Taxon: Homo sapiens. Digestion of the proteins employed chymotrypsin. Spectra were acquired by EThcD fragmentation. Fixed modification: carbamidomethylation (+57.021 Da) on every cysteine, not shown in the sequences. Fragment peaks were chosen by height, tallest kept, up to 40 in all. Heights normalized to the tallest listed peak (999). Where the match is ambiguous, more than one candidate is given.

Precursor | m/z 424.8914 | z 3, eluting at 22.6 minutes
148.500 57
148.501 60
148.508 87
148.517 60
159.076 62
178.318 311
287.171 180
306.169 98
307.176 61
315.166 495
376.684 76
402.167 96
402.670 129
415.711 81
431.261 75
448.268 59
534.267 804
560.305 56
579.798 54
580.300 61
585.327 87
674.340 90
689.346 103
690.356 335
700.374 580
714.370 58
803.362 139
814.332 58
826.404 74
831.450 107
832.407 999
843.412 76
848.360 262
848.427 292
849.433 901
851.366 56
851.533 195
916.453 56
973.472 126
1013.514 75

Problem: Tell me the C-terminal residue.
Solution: Leucine or isoleucine, L/I.

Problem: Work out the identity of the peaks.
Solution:
431.261 c4
448.268 z4
560.305 c5
579.798 c10^2
580.300 c10^2 13C
585.327 z5
689.346 c6
714.370 z6
826.404 c7
843.412 z7
916.453 y8
973.472 c8
1013.514 z9

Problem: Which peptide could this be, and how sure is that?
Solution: KDLGEEHFKGL
Confidence in the match: 99%

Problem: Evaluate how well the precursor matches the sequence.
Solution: The m/z calculates to 424.8909, so the error is +1.1 ppm.